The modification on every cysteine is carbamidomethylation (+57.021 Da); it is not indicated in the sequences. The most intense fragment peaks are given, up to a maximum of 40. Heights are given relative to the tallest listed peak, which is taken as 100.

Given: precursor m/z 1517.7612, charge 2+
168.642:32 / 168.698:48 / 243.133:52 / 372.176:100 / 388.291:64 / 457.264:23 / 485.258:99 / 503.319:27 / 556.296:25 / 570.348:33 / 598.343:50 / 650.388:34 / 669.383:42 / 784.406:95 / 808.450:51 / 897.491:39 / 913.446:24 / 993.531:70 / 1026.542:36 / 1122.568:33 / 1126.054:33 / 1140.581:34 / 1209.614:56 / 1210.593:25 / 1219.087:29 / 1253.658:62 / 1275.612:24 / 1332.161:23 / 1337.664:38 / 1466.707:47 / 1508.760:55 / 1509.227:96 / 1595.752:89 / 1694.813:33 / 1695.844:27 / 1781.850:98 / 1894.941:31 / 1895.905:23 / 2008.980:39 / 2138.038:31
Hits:
* LEELLADLENLSVEEQSEGQSAFDKLK 99%
PTMs: none
Molecular formula: C131H212N32O50
Calculated mass: 3033.5030 Da
Precursor mass error: +1.6 ppm
Backbone bonds with an ion: 21 of 26
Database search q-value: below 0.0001
Measured neutral mass: 3033.508 Da
Residues the ladder does not order: L1-E2, G19-Q20, S21-A22, K25-K27
Annotated peaks: 243.133 [b2+]; 372.176 [b3+]; 388.291 [y3+]; 457.264 [a4+]; 485.258 [b4+]; 503.319 [y4+]; 570.348 [a5+]; 598.343 [b5+]; 650.388 [y5+]; 669.383 [b6+]; 784.406 [b7+]; 808.450 [y7+]; 897.491 [b8+]; 993.531 [y9+]; 1026.542 [b9+]; 1122.568 [y10+]; 1126.054 [y20++]; 1140.581 [b10+]; 1209.614 [y11+]; 1219.087 [y22++]; 1253.658 [b11+]; 1275.612 [y23++]; 1332.161 [y24++]; 1337.664 [y12+]; 1466.707 [y13+]; 1508.760 [parent-H2O++]; 1509.227 [parent-NH3++]; 1595.752 [y14+]; 1694.813 [y15+]; 1781.850 [y16+]; 1894.941 [y17+]; 1895.905 [b17-NH3+]; 2008.980 [y18+]; 2138.038 [y19+]

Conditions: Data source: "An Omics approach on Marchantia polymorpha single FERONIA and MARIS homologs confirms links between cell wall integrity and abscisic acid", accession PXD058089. The sample material stems from Marchantia polymorpha. Experimental condition: run type: fraction series; material: thallus with rhizoids; pooled conditions: Tak-1, Tak-2, Mpfer-1, Mpmri-1; extract: strong cation exchange fractionation; fraction: SCX fraction 8. Digestion of the proteins employed trypsin. Note that the data were acquired on Q Exactive Plus with HCD fragmentation.